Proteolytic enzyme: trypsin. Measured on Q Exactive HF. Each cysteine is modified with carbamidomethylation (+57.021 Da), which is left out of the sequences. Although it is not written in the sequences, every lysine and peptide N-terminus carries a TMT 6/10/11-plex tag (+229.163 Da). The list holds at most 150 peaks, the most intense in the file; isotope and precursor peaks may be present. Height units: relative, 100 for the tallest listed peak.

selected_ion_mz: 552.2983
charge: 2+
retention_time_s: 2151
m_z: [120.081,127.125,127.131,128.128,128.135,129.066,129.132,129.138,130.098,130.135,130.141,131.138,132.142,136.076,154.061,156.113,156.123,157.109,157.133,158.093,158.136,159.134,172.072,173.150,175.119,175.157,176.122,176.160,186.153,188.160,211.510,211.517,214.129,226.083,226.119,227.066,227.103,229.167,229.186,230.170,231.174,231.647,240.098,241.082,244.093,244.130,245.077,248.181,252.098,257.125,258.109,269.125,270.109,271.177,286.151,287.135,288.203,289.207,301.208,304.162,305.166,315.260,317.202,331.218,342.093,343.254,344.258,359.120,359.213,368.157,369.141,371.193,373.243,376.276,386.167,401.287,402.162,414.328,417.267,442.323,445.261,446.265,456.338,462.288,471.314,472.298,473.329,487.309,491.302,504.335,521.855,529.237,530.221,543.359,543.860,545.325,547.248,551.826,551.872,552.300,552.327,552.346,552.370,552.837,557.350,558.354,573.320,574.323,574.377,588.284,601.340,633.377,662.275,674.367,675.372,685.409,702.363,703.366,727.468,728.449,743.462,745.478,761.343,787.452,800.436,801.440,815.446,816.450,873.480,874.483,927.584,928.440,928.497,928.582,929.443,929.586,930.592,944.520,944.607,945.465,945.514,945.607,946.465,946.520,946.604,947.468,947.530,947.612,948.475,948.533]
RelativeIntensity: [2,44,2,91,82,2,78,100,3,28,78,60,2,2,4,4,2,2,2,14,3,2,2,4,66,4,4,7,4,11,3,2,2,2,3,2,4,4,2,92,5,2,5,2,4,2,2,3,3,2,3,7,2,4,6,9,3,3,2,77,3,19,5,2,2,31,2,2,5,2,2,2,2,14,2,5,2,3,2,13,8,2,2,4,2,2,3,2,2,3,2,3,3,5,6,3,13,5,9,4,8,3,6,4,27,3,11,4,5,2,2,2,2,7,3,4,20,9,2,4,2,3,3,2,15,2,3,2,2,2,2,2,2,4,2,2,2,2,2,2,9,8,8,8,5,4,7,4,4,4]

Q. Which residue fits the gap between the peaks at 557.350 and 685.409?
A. Gap: 128.059 | Match: glutamine (Q) | Residue mass: 128.059

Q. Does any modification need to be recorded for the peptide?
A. No.

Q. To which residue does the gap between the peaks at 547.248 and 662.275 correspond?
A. The peaks are 115.027 apart, matching aspartate (D) with residue mass 115.027.

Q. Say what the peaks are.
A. 127.125 reporter | 127.131 reporter | 128.128 reporter | 128.135 reporter | 129.132 reporter | 129.138 reporter | 130.135 reporter | 130.141 reporter | 131.138 reporter | 132.142 reporter isotope | 157.109 y1-H2O | 158.093 y1-NH3 | 175.119 y1 | 176.122 y1 isotope | 227.066 int DE-H2O | 230.170 cleaved tag | 231.174 cleaved tag isotope | 244.093 int DQ | 245.077 int DE | 286.151 y2-H2O | 287.135 y2-NH3 | 304.162 y2 | 305.166 y2 isotope | 315.260 a1 | 343.254 b1 | 344.258 b1 isotope | 359.120 int DQD | 402.162 y3-NH3 | 414.328 a2 | 442.323 b2 | 529.237 y4-H2O | 530.221 y4-NH3 | 547.248 y4 | 552.300 prec^2 | 557.350 b3 | 558.354 b3 isotope | 662.275 y5 | 685.409 b4 | 761.343 y6 | 800.436 b5 | 801.440 b5 isotope

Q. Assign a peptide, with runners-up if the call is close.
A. LVDQDER
Estimated confidence: 99%
Probably co-isolated: SQQEILR (2+), giving 288.203 y2 | 401.287 y3 | 445.261 b2 | 573.320 b3 | 702.363 b4 | 815.446 b5